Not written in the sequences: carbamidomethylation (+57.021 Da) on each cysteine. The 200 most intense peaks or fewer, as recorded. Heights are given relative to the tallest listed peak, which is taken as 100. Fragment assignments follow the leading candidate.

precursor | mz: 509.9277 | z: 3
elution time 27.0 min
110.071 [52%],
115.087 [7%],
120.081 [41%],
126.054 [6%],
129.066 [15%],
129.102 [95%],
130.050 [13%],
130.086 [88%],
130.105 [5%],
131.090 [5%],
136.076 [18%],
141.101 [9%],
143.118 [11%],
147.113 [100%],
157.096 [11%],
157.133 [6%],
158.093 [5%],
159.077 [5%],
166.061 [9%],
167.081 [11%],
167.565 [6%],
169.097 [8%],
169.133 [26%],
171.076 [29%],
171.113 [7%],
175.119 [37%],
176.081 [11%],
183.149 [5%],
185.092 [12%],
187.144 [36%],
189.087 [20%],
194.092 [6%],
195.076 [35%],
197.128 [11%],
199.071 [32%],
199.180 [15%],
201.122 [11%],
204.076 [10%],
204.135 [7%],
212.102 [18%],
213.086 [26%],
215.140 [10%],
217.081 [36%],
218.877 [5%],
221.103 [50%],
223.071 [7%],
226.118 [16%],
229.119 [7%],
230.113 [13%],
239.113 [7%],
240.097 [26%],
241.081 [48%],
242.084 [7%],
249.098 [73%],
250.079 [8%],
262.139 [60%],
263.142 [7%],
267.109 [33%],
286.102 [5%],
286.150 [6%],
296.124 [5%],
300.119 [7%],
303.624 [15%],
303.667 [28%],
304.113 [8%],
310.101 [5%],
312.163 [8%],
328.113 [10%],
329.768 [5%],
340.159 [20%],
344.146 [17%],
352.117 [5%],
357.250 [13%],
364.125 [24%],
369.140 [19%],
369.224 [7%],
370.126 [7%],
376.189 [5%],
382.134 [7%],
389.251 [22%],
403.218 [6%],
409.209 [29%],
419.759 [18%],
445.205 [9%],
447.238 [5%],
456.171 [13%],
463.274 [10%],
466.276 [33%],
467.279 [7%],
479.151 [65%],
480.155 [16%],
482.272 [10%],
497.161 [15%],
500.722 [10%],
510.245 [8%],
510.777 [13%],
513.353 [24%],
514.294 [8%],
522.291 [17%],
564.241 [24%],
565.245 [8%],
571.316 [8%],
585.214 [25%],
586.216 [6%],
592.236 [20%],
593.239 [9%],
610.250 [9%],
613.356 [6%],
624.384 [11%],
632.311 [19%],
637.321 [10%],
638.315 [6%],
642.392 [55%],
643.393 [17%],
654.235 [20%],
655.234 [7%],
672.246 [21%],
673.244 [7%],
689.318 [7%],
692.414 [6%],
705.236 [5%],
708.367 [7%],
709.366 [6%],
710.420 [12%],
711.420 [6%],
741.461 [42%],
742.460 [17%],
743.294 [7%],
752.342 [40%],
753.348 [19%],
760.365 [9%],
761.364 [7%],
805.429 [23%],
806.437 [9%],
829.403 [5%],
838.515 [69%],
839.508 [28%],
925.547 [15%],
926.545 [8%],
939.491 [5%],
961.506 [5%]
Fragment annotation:
147.113: y1 +K
357.250: y3 +PL
513.353: y4 +R
642.392: y5 +E
741.461: y6 +V
838.515: y7 +P
419.759: y7^2
925.547: y8 +S
463.274: y8^2
571.316: y10^2 +SE
129.102: y1-H2O
130.086: y1-NH3
624.384: y5-H2O
240.097: b2-H2O
241.081: b2-NH3
369.140: b3-H2O
370.126: b3-NH3
456.171: b4-H2O
585.214: b5-H2O
672.246: b6-H2O
230.113: a2
286.102: internal SES-H2O
304.113: internal SES
482.272: internal PVER
130.105: y1-H2O isotope
131.090: y1-NH3 isotope
242.084: b2-NH3 isotope
586.216: b5-H2O isotope
643.393: y5 isotope
673.244: b6-H2O isotope
742.460: y6 isotope
926.545: y8 isotope
Interpretation: QEESESPVERPLK
Chance of being right: 99%
Not ruled out: nothing close
Elemental formula: C64H106N18O25 | Precursor mass error: +2.4 ppm | Explained intensity: 33% | Cleavages seen: 8 of 12 | Taxon: Homo sapiens | Order taken from the database: Q1-E3, S4-E5, P11-L12
Another precursor seems to contribute: EHDDIFDK/2 at m/z 509.73, with y2 262.139, b2 267.109, b3 382.134, y3 409.209, b4 497.161, y4 522.291, b5 610.250, y5 637.321, y6 752.342

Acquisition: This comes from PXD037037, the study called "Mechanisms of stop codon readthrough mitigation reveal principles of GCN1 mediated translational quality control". The study's record names Caenorhabditis elegans and Homo sapiens. Peptides were produced with trypsin as the protease. Fragmentation: HCD; instrument: Q Exactive HF.